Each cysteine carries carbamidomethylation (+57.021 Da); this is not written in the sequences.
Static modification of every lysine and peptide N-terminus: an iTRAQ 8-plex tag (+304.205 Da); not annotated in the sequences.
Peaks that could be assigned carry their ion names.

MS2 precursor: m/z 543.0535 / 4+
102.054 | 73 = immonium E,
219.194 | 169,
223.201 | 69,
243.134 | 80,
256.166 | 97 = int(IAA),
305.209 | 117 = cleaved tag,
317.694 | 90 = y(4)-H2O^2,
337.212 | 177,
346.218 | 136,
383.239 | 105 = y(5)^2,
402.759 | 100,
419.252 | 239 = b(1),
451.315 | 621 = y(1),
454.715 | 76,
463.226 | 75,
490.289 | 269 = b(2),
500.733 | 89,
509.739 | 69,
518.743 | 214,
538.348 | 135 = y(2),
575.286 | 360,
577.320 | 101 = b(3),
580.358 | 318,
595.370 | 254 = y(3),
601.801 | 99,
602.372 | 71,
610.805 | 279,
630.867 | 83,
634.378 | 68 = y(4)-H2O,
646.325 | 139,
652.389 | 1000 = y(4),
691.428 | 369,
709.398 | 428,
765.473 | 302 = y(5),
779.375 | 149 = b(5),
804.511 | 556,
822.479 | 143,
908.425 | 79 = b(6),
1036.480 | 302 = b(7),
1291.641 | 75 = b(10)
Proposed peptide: NASSDEQIAAIIGGSK
P(correct): 0.99
Modifications: only the fixed ones
Molecular formula: C78[13C]14H157N25[15N]2O32
Precursor mass error: -2.3 ppm
Intensity explained: 50%
Cleavages seen: 12 of 15
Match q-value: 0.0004
Source protein: Phosphoglycerate kinase (PTTT1_LOCUS21198, A0A8J9S5R0)
Location: 214-229
Taxon: Phaeodactylum tricornutum
Observed mass: 2168.185 Da

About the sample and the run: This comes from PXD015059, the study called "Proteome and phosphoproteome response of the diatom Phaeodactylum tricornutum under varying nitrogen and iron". Taxonomy: Phaeodactylum tricornutum. The sample: material: cells. Protease for the digest: trypsin. Instrument | LTQ Orbitrap Velos.